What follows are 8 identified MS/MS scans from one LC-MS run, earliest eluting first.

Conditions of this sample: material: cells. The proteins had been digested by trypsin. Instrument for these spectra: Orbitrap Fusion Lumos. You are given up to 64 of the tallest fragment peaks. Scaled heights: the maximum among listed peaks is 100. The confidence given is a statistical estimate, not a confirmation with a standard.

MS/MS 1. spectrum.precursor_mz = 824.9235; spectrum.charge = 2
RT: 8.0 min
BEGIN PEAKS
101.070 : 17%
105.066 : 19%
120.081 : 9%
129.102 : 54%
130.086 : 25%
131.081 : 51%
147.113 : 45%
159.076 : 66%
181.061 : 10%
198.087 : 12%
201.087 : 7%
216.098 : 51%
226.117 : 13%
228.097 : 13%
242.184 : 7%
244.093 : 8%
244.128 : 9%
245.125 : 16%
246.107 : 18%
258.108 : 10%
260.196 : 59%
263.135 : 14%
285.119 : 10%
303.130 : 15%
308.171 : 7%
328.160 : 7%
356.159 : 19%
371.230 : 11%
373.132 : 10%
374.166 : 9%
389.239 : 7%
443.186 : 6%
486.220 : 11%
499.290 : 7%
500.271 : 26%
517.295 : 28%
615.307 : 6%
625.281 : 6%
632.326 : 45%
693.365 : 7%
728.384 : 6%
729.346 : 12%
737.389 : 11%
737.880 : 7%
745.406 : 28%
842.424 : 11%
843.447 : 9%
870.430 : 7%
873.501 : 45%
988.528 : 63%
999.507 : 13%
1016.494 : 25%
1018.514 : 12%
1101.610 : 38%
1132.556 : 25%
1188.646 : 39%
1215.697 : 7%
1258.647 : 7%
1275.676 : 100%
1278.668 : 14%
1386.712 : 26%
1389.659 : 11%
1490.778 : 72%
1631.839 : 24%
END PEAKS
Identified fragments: [(1275.68, "y11"), (1490.78, "y13"), (159.08, "b2"), (988.53, "y8"), (260.20, "y2"), (129.10, "y1-H2O"), (216.10, "internal-SQ"), (131.08, "a2"), (873.50, "y7"), (632.33, "y5"), (147.11, "y1"), (1188.65, "y10"), (1101.61, "y9"), (745.41, "y6"), (517.30, "y4"), (500.27, "y4-NH3"), (1386.71, "y12-NH3"), (1132.56, "b11"), (130.09, "y1-NH3"), (356.16, "b4-H2O"), (246.11, "b3"), (101.07, "Q immonium"), (303.13, "internal-SQS"), (999.51, "b10-H2O"), (228.10, "b3-H2O"), (198.09, "internal-SQ-H2O"), (486.22, "internal-LDQE"), (371.23, "y3-H2O"), (1389.66, "b13"), (258.11, "internal-QE"), (373.13, "internal-DQE"), (285.12, "internal-SQS-H2O"), (374.17, "b4"), (244.13, "internal-DK"), (244.09, "internal-DQ"), (389.24, "y3"), (499.29, "y4-H2O"), (693.37, "y12-H2O^2"), (242.18, "y2-H2O"), (1258.65, "y11-NH3"), (728.38, "y6-NH3"), (443.19, "b5-H2O")]
Proposed sequence: SASQSSLDKLDQELK
Estimated confidence: 99%
Could also be: none found
Share of listed intensity explained: 82% | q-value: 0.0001

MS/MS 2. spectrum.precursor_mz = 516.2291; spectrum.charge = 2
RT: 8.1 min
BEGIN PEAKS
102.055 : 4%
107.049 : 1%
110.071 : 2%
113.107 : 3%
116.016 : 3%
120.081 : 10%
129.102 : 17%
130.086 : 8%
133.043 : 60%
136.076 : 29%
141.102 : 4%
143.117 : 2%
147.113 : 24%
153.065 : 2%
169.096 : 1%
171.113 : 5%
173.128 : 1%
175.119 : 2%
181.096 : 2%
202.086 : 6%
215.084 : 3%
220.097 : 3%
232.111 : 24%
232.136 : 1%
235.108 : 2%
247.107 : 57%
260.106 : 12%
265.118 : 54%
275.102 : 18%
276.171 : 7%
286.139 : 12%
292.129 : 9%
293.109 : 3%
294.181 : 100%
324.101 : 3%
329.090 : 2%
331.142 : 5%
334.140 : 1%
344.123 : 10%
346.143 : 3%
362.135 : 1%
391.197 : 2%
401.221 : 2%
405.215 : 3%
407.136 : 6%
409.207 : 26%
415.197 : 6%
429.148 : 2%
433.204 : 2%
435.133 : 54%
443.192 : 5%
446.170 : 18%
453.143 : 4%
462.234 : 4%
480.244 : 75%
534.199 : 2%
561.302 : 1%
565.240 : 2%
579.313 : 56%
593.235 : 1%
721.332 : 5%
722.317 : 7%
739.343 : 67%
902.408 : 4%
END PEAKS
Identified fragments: [(294.18, "y2"), (480.24, "y4"), (739.34, "y6"), (133.04, "C(cam) immonium"), (579.31, "y5"), (265.12, "a2"), (435.13, "b3-H2O"), (136.08, "Y immonium"), (409.21, "y3"), (147.11, "y1"), (232.11, "y4-NH3^2"), (275.10, "b2-H2O"), (446.17, "internal-C(cam)VAD"), (129.10, "y1-H2O"), (260.11, "internal-C(cam)V"), (286.14, "internal-VAD"), (120.08, "F immonium"), (130.09, "y1-NH3"), (276.17, "y2-H2O"), (722.32, "y6-NH3"), (443.19, "y7-NH3^2"), (171.11, "internal-VA"), (721.33, "y6-H2O"), (331.14, "internal-C(cam)VA"), (102.06, "a1"), (462.23, "y4-H2O"), (902.41, "y7"), (453.14, "b3"), (324.10, "internal-YC(cam)"), (391.20, "y3-H2O"), (534.20, "b4-H2O"), (143.12, "internal-VA-CO"), (561.30, "y5-H2O"), (334.14, "internal-ADF")]
Proposed sequence: EYC(cam)VADFK
Estimated confidence: 99%
Could also be: none found
Share of listed intensity explained: 83% | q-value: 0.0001

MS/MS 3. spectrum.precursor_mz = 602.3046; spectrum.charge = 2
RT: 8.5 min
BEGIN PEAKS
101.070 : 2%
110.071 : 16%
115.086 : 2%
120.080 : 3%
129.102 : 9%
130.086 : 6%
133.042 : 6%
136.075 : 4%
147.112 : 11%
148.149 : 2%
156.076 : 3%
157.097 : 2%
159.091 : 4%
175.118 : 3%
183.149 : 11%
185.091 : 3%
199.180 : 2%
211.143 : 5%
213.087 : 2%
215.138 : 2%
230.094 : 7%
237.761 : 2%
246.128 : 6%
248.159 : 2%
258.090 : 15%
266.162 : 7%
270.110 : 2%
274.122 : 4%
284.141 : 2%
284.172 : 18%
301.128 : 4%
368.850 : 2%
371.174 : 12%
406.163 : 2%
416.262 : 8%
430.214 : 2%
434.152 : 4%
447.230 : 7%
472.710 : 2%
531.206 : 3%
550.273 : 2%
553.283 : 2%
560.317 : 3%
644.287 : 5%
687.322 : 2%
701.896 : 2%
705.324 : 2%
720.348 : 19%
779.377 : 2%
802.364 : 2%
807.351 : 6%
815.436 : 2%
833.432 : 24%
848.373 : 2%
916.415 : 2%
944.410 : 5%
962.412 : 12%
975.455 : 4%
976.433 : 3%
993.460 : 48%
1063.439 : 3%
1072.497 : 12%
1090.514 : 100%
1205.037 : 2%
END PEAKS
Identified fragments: [(1090.51, "y8"), (993.46, "y7"), (833.43, "y6"), (720.35, "y5"), (284.17, "y2"), (110.07, "H immonium"), (258.09, "internal-PC(cam)"), (371.17, "b3"), (147.11, "y1"), (183.15, "a2"), (129.10, "y1-H2O"), (230.09, "internal-PC(cam)-CO"), (447.23, "y3"), (266.16, "y2-H2O"), (807.35, "internal-PC(cam)LC(cam)IY"), (246.13, "internal-C(cam)L-CO"), (130.09, "y1-NH3"), (133.04, "C(cam) immonium"), (211.14, "b2"), (644.29, "b5"), (301.13, "internal-YH"), (434.15, "internal-C(cam)LC(cam)"), (274.12, "internal-C(cam)L"), (136.08, "Y immonium"), (560.32, "y4"), (531.21, "internal-PC(cam)LC(cam)"), (976.43, "y7-NH3")]
Proposed sequence: LPC(cam)LC(cam)IYHK
Estimated confidence: 99%
Could also be: none found
Share of listed intensity explained: 77% | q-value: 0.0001

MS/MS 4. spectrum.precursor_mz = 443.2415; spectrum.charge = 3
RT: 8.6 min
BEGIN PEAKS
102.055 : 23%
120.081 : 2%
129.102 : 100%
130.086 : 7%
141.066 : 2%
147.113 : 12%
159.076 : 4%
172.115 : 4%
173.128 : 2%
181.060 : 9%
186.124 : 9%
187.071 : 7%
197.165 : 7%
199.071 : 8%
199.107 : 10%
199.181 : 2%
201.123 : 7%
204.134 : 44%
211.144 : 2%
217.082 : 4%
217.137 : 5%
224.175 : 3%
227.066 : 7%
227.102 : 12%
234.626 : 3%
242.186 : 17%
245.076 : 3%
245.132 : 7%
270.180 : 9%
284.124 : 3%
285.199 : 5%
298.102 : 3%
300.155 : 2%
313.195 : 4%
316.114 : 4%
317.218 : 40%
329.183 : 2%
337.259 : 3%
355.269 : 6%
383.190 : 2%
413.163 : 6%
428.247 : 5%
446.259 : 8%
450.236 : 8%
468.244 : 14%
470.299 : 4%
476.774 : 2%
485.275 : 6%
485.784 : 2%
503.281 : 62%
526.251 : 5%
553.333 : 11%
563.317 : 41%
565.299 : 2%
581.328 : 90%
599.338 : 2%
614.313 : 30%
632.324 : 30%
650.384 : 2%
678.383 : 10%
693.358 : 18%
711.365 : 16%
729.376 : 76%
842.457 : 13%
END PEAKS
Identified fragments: [(129.10, "y1-H2O"), (581.33, "b5-H2O"), (729.38, "y7"), (503.28, "y5"), (204.13, "y2"), (317.22, "y3"), (614.31, "y6-H2O"), (632.32, "y6"), (102.06, "a1"), (242.19, "internal-LK"), (711.37, "y7-H2O"), (468.24, "b4-H2O"), (842.46, "y8"), (147.11, "y1"), (227.10, "internal-PE"), (678.38, "b6-H2O"), (199.11, "internal-PE-CO"), (186.12, "y2-H2O"), (446.26, "y4"), (130.09, "y1-NH3"), (187.07, "internal-EG"), (227.07, "b2-H2O"), (413.16, "internal-PEGE"), (355.27, "internal-LKL"), (485.28, "y5-H2O"), (428.25, "y4-H2O"), (526.25, "internal-PEGEL"), (217.08, "a2"), (316.11, "internal-EGE"), (470.30, "internal-DLKL"), (159.08, "internal-EG-CO"), (284.12, "internal-PEG"), (298.10, "internal-EGE-H2O"), (245.08, "b2"), (234.63, "b4-H2O^2"), (211.14, "internal-LP"), (485.78, "y9^2"), (300.16, "internal-GEL"), (599.34, "b5"), (476.77, "y9-H2O^2")]
Proposed sequence: EDLKLPEGELGK
Estimated confidence: 99%
Could also be: none found
Share of listed intensity explained: 81% | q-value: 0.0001

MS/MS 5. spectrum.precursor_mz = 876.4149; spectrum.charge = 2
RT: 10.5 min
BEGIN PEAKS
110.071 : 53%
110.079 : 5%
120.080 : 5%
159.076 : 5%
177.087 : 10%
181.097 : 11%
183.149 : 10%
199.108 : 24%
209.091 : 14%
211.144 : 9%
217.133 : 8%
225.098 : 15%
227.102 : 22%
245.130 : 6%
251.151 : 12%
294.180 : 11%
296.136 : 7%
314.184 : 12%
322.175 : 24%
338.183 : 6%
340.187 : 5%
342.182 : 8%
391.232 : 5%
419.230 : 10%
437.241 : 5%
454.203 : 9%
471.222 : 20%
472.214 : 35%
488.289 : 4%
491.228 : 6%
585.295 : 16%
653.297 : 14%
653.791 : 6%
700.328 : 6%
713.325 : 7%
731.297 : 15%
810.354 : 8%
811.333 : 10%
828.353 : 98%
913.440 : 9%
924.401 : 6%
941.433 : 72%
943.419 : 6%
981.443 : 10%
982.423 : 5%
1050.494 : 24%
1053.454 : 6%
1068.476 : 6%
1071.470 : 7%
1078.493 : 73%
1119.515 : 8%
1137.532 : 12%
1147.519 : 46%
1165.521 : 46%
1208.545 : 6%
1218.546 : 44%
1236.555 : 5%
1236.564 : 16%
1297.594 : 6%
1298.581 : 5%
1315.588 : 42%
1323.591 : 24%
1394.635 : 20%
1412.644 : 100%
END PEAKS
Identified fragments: [(1412.64, "y13"), (110.07, "H immonium"), (1218.55, "y11"), (1315.59, "y12"), (472.21, "y5"), (199.11, "a2"), (322.18, "b3-H2O"), (227.10, "b2"), (1394.64, "y13-H2O"), (471.22, "internal-PPFE"), (585.30, "y6"), (731.30, "internal-PFENQD"), (225.10, "internal-HS"), (209.09, "b2-H2O"), (251.15, "internal-IH"), (419.23, "b4-H2O"), (183.15, "internal-PL-CO"), (177.09, "y2"), (454.20, "y5-H2O"), (211.14, "internal-PL"), (217.13, "internal-PF-CO"), (342.18, "internal-PPF"), (1071.47, "y10"), (713.33, "internal-PPFENQ"), (296.14, "internal-HSA"), (1053.45, "y10-H2O"), (700.33, "y7"), (338.18, "internal-IHS"), (1297.59, "y12-H2O"), (245.13, "internal-PF"), (120.08, "F immonium"), (340.19, "b3"), (159.08, "y2-H2O"), (1298.58, "y12-NH3"), (437.24, "b4")]
Proposed sequence: EPLPPFENQDIHSASA
Estimated confidence: 99%
Could also be: none found
Share of listed intensity explained: 51% | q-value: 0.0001

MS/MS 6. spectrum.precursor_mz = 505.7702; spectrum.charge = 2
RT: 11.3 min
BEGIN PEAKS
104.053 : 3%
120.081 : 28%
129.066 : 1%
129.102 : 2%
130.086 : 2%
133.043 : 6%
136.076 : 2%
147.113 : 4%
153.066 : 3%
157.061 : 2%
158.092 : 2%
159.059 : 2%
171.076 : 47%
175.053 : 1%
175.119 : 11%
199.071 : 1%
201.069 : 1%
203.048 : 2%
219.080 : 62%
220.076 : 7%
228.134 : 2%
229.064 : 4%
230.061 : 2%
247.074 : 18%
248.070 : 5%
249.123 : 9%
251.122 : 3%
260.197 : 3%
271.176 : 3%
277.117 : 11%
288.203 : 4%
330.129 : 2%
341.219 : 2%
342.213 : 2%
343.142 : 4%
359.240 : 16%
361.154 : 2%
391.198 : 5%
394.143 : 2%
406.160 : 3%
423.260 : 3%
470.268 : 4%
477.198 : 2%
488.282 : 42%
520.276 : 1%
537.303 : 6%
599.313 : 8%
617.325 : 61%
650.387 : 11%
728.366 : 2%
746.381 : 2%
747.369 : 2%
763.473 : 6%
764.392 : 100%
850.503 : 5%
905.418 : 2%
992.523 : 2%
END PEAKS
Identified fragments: [(650.39, "y5"), (220.08, "a2"), (537.30, "y4"), (133.04, "a1"), (763.47, "y6"), (850.50, "y7"), (248.07, "b2"), (343.14, "b3-H2O"), (147.11, "y1"), (423.26, "y3"), (260.20, "y2"), (230.06, "b2-H2O"), (136.08, "Y immonium"), (361.15, "b3"), (130.09, "y1-NH3"), (129.10, "y1-H2O"), (520.28, "y4-NH3")]
Proposed sequence: C(cam)SILNYLK
Estimated confidence: 90%
Could also be: none found
Share of listed intensity explained: 13% | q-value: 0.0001

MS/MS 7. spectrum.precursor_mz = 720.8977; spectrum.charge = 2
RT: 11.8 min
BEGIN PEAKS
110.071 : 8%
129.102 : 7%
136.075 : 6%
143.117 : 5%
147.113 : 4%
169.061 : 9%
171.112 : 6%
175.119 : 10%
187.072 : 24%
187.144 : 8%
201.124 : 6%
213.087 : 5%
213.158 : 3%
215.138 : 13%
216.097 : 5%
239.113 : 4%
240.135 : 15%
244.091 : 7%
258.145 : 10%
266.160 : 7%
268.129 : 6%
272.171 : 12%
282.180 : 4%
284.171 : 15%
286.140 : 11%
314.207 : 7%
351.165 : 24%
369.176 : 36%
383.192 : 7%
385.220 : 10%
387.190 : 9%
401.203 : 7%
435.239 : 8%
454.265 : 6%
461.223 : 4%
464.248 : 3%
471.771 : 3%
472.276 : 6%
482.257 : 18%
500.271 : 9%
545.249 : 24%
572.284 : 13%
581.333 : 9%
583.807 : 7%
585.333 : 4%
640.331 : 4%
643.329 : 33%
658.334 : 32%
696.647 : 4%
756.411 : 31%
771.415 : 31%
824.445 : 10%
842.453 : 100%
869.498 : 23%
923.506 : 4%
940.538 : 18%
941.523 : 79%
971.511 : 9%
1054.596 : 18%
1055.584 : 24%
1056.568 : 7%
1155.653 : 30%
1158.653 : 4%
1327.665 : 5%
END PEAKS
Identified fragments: [(842.45, "y7"), (941.52, "y8"), (369.18, "b4-H2O"), (658.33, "y5"), (771.42, "y6"), (1155.65, "y10"), (545.25, "y4"), (187.07, "b2"), (482.26, "b5-H2O"), (1054.60, "y9"), (284.17, "y2"), (215.14, "internal-TL"), (286.14, "b3"), (385.22, "y3"), (824.45, "y7-H2O"), (258.15, "a3"), (169.06, "b2-H2O"), (387.19, "b4"), (581.33, "b6-H2O"), (500.27, "b5"), (110.07, "H immonium"), (187.14, "internal-TL-CO"), (129.10, "y1-H2O"), (266.16, "y2-H2O"), (1056.57, "b10"), (314.21, "internal-VTL"), (171.11, "internal-VA"), (472.28, "a5"), (201.12, "internal-VT"), (268.13, "b3-H2O"), (143.12, "internal-VA-CO"), (239.11, "internal-TH"), (923.51, "y8-H2O"), (147.11, "y1"), (213.16, "internal-LV")]
Proposed sequence: EGVTLVAILC(cam)THK
Estimated confidence: 99%
Could also be: none found
Share of listed intensity explained: 66% | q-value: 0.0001

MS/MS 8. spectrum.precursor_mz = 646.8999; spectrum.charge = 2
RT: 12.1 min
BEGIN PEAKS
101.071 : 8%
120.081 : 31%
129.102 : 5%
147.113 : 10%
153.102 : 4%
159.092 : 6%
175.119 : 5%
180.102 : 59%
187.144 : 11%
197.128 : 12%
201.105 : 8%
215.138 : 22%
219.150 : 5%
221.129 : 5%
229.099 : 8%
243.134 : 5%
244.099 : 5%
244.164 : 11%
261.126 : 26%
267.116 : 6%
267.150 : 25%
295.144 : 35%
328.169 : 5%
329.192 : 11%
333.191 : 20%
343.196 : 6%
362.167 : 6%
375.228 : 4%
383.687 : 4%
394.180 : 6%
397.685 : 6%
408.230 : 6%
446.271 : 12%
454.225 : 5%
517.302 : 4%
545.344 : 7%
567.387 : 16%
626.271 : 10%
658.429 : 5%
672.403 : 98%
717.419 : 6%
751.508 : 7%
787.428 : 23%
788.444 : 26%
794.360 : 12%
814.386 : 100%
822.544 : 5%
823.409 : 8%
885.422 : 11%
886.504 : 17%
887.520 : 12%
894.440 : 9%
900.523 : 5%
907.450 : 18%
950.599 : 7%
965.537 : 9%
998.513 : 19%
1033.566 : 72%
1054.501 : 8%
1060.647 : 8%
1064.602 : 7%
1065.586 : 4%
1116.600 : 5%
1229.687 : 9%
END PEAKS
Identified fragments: [(215.14, "b2"), (567.39, "y5"), (197.13, "b2-H2O"), (244.16, "y2"), (187.14, "a2"), (147.11, "y1"), (101.07, "Q immonium"), (751.51, "y7"), (950.60, "y9"), (343.20, "b3"), (822.54, "y8"), (129.10, "y1-H2O"), (454.23, "b4-NH3")]
Proposed sequence: TLQQAAIPLLPK
Estimated confidence: 90%
Could also be: none found
Share of listed intensity explained: 13% | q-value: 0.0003